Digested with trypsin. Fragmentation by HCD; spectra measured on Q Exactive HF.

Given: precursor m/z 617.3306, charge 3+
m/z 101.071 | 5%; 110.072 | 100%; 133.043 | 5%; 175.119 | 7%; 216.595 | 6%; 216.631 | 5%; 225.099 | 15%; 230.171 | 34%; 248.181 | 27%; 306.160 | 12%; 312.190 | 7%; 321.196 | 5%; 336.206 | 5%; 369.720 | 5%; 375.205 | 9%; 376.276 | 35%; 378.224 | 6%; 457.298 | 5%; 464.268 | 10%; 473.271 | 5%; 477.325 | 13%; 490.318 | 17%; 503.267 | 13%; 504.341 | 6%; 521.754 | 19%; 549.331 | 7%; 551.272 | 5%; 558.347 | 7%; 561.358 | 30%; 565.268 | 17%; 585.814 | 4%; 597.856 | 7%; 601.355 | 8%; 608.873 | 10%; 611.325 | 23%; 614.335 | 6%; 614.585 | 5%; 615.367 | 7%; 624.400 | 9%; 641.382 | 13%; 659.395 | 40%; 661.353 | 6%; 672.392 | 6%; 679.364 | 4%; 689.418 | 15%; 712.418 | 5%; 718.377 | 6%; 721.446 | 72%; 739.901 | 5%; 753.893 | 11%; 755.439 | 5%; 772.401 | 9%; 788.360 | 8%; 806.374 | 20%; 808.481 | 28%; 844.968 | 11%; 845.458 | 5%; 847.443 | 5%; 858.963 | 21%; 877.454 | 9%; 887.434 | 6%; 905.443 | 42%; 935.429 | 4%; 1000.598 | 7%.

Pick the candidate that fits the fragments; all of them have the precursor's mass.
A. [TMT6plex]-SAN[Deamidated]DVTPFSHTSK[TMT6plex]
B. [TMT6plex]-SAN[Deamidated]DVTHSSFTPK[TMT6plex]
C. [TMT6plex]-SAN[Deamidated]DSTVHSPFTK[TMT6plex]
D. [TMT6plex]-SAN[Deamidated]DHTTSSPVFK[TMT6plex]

[TMT6plex]-SAN[Deamidated]DSTVHSPFTK[TMT6plex], candidate C.

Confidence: 95%
Fragment assignments:
ion	m/z
y1+ +K[TMT6plex]	376.276
y2+ +T	477.325
y4+ +PF	721.446
y5+ +S	808.481
y6++ +H	473.271
b3+ +[TMT6plex]-SAN[Deamidated]	503.267
b6+ +DST	806.374
b7+ +V	905.443
b8++ +H	521.754
b9++ +S	565.268
y6-H2O++	464.268
b6-H2O+	788.360
b7-H2O+	887.434
p-H2O+++	611.325
internal HS	225.099
immonium H	110.072
intact tag	230.171